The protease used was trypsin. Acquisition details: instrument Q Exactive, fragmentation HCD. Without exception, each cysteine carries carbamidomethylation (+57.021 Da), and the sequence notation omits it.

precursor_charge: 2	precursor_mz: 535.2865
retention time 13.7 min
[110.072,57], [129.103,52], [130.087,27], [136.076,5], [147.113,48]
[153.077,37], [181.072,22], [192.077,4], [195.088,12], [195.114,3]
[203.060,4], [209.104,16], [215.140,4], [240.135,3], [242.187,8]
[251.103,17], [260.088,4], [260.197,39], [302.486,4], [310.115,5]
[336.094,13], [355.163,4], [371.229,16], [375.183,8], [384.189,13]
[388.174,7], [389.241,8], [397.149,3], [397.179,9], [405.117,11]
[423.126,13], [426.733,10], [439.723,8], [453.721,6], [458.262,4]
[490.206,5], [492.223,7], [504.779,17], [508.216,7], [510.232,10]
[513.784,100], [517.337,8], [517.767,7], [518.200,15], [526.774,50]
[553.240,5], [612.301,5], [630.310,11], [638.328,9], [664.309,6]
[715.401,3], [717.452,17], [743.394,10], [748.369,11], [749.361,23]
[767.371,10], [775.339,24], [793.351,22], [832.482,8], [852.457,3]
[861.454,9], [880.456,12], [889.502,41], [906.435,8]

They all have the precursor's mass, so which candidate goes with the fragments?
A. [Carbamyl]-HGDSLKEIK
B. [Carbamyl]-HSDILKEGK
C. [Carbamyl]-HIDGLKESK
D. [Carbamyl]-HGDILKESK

Result: A, [Carbamyl]-HGDSLKEIK. The b and y ion matches total 9 for A, 3 for B, 3 for C and 5 for D.

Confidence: 90%
Matched peaks:
- 110.07: immonium H
- 129.10: y1-H2O
- 130.09: y1-NH3
- 147.11: y1
- 153.08: a1
- 181.07: b1
- 242.19: y2-H2O
- 260.09: GDS internal
- 260.20: y2
- 371.23: y3-H2O
- 389.24: y3
- 397.18: b7-NH3 2+
- 453.72: b8-NH3 2+
- 458.26: SLKE internal
- 517.34: y4
- 526.77: precursor-NH3 2+
- 553.24: b5
- 664.31: b6-NH3
- 717.45: y6
- 793.35: b7-NH3
- 832.48: y7
- 889.50: y8
- 906.44: b8-NH3